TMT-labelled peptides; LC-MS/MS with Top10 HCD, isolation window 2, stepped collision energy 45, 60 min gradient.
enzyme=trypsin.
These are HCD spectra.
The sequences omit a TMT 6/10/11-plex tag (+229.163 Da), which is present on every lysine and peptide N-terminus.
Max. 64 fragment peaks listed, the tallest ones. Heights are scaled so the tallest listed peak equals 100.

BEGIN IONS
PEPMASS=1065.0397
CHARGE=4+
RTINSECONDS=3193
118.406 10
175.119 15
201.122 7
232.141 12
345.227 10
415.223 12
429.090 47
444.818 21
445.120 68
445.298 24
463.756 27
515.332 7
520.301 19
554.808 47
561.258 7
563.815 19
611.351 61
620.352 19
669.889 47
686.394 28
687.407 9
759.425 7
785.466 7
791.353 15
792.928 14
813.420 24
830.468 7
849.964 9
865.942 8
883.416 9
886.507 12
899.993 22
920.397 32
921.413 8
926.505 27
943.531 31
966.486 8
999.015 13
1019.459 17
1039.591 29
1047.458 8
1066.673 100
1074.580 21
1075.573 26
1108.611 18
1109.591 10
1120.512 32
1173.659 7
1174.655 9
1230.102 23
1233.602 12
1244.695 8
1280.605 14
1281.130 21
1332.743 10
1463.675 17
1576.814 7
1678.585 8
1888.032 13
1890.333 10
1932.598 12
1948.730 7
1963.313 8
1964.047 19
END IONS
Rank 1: ELPDELLSLVDMITPNETEAQLLTEITVETEEDAAR (strong, 90%)
PTMs: only the fixed ones
Chemical formula: C180[13C]4H303N42[15N]O69S
Monoisotopic mass: 4256.1348 Da
Intensity explained: 23%
Backbone bonds with an ion: 13 of 35
Order not shown by the fragments: E1-E5, S8-I13, P15-L23, T24-E25, T30-E31, E32-A35
Assigned peaks: {"y8": 920.397, "y10": 1120.512, "b7": 1039.591, "b6": 926.505, "b5": 813.420, "y22²⁺": 1230.102, "b8-H2O": 1108.611, "y13": 1463.675, "y9": 1019.459, "y1": 175.119, "y7": 791.353, "y23²⁺": 1280.605, "y11": 1233.602, "y5": 561.258}